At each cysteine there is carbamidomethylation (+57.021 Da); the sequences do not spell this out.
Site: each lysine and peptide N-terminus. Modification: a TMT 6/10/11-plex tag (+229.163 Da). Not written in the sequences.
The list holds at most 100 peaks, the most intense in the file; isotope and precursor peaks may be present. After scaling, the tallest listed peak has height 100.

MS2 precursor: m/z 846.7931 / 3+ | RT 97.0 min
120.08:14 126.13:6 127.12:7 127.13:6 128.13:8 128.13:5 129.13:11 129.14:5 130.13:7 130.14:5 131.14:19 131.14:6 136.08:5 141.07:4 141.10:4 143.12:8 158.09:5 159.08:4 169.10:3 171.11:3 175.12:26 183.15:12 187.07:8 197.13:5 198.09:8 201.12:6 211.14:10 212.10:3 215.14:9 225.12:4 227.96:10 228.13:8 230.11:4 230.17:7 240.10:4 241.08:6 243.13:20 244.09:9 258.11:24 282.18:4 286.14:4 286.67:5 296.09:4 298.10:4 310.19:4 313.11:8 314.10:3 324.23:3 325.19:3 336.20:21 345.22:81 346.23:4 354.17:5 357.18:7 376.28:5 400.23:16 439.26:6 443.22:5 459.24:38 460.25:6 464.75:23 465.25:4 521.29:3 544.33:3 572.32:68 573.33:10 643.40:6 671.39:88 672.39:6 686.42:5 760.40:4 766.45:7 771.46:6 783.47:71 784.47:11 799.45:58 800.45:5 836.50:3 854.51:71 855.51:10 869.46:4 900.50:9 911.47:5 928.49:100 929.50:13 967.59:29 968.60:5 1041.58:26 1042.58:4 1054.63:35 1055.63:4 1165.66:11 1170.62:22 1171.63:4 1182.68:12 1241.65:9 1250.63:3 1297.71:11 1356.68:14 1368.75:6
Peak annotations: 175.12: y1; 345.22: y3; 460.25: y4; 573.33: y5; 686.42: y6; 783.47: y7; 854.51: y8; 967.59: y9; 1054.63: y10; 1182.68: y11; 1297.71: y12; 1368.75: y13; 459.24: b2; 572.32: b3; 671.39: b4; 799.45: b5; 928.49: b6; 1041.58: b7; 1170.62: b8; 1241.65: b9; 1356.68: b10; 158.09: y1-NH3; 443.22: y4-NH3; 766.45: y7-NH3; 836.50: y8-H2O; 1165.66: y11-NH3; 911.47: b6-NH3; 544.33: a3; 643.40: a4; 771.46: a5; 900.50: a6; 141.10: int AP-CO; 143.12: int GI-CO; 159.08: int AD-CO; 169.10: int AP; 171.11: int GI; 183.15: int PI-CO; 187.07: int AD; 201.12: int SI; 211.14: int PI; 215.14: int EL-CO; 225.12: int EL-H2O; 228.13: int VQ; 230.11: int QE-CO; 240.10: int QE-H2O; 243.13: int EL; 244.09: int DQ; 258.11: int QE; 282.18: int IAP; 286.14: int IDG; 324.23: int PII; 357.18: int VQE; 439.26: int PIID; 230.17: tag ion; 126.13: tag reporter; 127.12: tag reporter; 127.13: tag reporter; 128.13: tag reporter; 128.13: tag reporter; 129.13: tag reporter; 129.14: tag reporter; 130.13: tag reporter; 130.14: tag reporter; 131.14: tag reporter; 131.14: tag reporter; 346.23: y3 M+1; 672.39: b4 M+1; 784.47: y7 M+1; 800.45: b5 M+1; 855.51: y8 M+1; 929.50: b6 M+1; 968.60: y9 M+1; 1042.58: b7 M+1; 1055.63: y10 M+1; 1171.63: b8 M+1
Candidates:
1) NDIVQELEADQSIAPIIDGIR	0.99
Molecular formula: C107[13C]4H185N28[15N]O38; Calculated mass: 2537.3540 Da; Share of listed intensity explained: 87%; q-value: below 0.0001; Taxon: Drosophila melanogaster; Measured neutral mass: 2537.357 Da; Order not fixed by the main ion series: N1-D2, G19-I20

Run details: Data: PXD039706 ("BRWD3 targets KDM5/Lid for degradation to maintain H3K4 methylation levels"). The sample material stems from Drosophila melanogaster. The study asks how the Cul4-DDB1 substrate receptor BRWD3 controls H3K4 methylation in Drosophila. Anti-HA immunoprecipitates from embryos expressing BRWD3-HA and from Oregon-R control embryos (three biological replicates each) were TMT-labelled, pooled and analysed together to find BRWD3 interactors. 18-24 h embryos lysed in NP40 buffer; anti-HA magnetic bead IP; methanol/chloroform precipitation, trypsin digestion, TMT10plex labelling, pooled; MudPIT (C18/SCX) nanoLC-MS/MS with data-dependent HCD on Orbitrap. Recorded for this sample: material: embryos; time: 18-24 h after egg laying; extract: anti-HA immunoprecipitation; mixed conditions: BRWD3-HA IP and Oregon-R control IP, 3 replicates each. Cleavage enzyme: trypsin. Fragmentation was carried out by HCD, with Orbitrap Fusion as the instrument.